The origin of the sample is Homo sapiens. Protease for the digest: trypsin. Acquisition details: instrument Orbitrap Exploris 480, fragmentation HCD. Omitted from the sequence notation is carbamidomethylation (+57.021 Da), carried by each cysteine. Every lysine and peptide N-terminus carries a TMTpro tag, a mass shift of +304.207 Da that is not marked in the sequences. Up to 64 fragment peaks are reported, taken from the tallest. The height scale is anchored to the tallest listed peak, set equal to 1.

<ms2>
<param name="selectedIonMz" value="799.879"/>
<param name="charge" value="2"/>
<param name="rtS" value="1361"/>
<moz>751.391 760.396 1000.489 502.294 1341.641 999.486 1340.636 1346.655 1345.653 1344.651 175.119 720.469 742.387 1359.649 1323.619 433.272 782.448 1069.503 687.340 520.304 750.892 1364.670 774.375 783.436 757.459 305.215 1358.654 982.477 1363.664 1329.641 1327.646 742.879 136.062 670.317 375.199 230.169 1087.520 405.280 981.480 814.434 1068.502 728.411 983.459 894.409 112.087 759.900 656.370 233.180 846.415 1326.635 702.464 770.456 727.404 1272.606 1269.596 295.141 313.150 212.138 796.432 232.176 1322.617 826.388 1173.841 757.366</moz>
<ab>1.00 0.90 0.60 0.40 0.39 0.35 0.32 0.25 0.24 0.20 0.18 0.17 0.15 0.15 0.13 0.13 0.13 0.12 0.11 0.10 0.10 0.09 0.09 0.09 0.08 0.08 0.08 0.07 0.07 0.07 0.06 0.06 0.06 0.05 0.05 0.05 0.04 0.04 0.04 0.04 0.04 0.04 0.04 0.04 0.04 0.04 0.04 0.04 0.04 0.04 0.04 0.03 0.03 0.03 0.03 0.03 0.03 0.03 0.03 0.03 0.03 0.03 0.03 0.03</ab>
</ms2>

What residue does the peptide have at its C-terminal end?
Residue: arginine (R).

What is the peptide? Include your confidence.
QS(ph)PGASPSQAER
Assignment confidence: confident, 99%
Lower-ranked matches: none

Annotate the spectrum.
imm R-NH3 = 112.087; y1 = 175.119; int PSQ-H2O = 295.141; whole tag = 305.215; int PSQ = 313.150; y3 = 375.199; a1 = 405.280; b1 = 433.272; b2-H3PO4 = 502.294; b4-H3PO4 = 656.370; y6-NH3 = 670.317; y6 = 687.340; b5-H3PO4 = 727.404; precursor-H3PO4(2+) = 750.892; y7 = 774.375; b6-H3PO4 = 814.434; b6-H2O = 894.409; y10-H2O = 981.480; y10 = 999.486; y11-H3PO4 = 1068.502

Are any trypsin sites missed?
The peptide contains none.